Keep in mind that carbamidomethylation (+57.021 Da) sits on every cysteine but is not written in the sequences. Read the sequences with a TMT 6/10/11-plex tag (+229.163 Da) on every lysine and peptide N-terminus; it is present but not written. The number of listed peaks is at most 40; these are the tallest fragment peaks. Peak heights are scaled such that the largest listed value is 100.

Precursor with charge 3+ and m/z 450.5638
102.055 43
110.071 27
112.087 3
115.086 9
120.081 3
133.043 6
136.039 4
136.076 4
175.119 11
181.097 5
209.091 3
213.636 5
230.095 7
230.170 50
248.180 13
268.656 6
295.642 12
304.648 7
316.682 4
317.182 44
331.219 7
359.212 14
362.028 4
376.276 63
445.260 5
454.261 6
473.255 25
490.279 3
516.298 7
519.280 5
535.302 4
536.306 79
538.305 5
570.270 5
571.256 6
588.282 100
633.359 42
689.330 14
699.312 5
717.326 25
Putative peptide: ENDEPCK
Certainty: 99%
Error: -0.2 ppm | Explained intensity: 79% | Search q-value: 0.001 | Protein match: Complement component 5 (C5, A0A0F6QMJ3) | Residues: 664-670 | Taxon: Bos taurus | Neutral mass: 1348.670 Da
Fragment assignments: y1+ = 376.276 | y2+ = 536.306 | y2++ = 268.656 | y3+ = 633.359 | y3++ = 317.182 | b1+ = 359.212 | b2+ = 473.255 | b3+ = 588.282 | b4+ = 717.326 | y2-NH3+ = 519.280 | b3-H2O+ = 570.270 | b3-NH3+ = 571.256 | b4-H2O+ = 699.312 | a1+ = 331.219 | a2+ = 445.260 | a4+ = 689.330 | E immonium = 102.055 | C(cam) immonium = 133.043 | cleaved tag = 230.170

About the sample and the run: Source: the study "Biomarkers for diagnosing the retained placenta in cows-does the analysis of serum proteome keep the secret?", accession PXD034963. Biological source: Bos taurus. The sample: material: serum; time: 12-24 h after calving; mixed groups: retained placenta and physiologic puerperium samples plus pooled internal standard. Peptides were produced with trypsin as the protease. Measured on Q Exactive.